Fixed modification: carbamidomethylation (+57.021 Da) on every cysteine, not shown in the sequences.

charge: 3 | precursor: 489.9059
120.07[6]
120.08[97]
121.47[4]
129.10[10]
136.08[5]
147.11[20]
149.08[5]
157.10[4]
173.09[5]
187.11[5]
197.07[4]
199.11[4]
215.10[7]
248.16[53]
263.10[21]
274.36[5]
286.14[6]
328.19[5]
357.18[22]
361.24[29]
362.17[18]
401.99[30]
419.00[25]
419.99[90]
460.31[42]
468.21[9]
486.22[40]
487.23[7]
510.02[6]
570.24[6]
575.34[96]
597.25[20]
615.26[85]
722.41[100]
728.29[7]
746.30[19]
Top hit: SPTAEEMFDVLTK [98%]
Mods: none; Molecular formula: C64H102N14O23S; Theoretical neutral mass: 1466.6963 Da; Bonds covered: 10 of 12; Protein: Transcription elongation factor SPT6 (LOC113502227, A0A7E5WFP0); Protein positions: 1141-1153; Organism: Trichoplusia ni; Order taken from the database: S1-T3
Peak annotations: 147.11 [y1]; 248.16 [y2]; 361.24 [y3]; 460.31 [y4]; 575.34 [y5]; 722.41 [y6]; 286.14 [b3]; 357.18 [b4]; 486.22 [b5]; 615.26 [b6]; 746.30 [b7]; 129.10 [y1-H2O]; 468.21 [b5-H2O]; 597.25 [b6-H2O]; 728.29 [b7-H2O]; 157.10 [a2]; 173.09 [internal TA]; 187.11 [internal DV-CO]; 215.10 [internal DV]; 263.10 [internal FD]; 328.19 [internal DVL]; 362.17 [internal FDV]; 120.08 [Imm-F]

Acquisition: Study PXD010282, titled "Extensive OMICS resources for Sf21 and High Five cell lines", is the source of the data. Organisms in this study: Spodoptera frugiperda and Trichoplusia ni. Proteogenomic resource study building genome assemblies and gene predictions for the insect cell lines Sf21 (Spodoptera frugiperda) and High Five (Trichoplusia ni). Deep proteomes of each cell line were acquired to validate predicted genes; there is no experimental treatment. Recorded for this sample: strain: High Five; material: cells; extract: tryptic peptides, high pH reversed-phase prefractionated; method: MaxQuant Andromeda peak list, HCD FTMS. The peptides come from proteins digested with trypsin. Fragment peaks have been charge-reduced to 1+ wherever their charge could be determined.